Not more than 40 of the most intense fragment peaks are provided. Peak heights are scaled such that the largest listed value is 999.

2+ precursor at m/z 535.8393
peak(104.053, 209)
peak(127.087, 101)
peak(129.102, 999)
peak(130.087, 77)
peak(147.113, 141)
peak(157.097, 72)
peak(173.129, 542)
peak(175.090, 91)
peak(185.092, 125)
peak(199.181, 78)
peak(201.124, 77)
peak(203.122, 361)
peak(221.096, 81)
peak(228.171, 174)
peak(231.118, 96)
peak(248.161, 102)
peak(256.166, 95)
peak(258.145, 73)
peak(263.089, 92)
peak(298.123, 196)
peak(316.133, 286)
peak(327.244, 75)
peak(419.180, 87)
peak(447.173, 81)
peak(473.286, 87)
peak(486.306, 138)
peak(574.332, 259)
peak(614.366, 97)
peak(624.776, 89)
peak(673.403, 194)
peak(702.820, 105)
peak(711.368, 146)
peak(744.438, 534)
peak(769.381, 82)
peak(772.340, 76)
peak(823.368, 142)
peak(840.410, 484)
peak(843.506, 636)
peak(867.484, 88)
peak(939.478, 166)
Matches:
1. VKVAVTGALGR	firm
Calculated monoisotopic mass: 1069.6608 Da
Precursor error: +3.1 ppm
Share of listed intensity explained: 28%
Backbone bonds with an ion: 6 of 10
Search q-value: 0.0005
Source protein: 4-hydroxy-tetrahydrodipicolinate reductase (dapB, Q6LYR5)
Location: 2-12
Precursor neutral mass: 1069.664 Da
Order taken from the database: G7-R11
Peak annotations:
m/z 228.171: b2
m/z 258.145: internal-VTG
m/z 327.244: b3
m/z 473.286: y5
m/z 486.306: y10^2
m/z 574.332: y6
m/z 673.403: y7
m/z 744.438: y8
m/z 843.506: y9

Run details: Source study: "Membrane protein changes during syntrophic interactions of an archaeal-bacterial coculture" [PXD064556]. The study covers Nitratidesulfovibrio vulgaris str. Hildenborough and Methanococcus maripaludis S2. Sample conditions: treatment: monoculture; material: whole cells; medium: CCMA medium, anaerobic, 37 °C; time: stationary phase. Proteolytic enzyme: trypsin. Peptides were fragmented with HCD and the spectra were recorded on Orbitrap Exploris 480.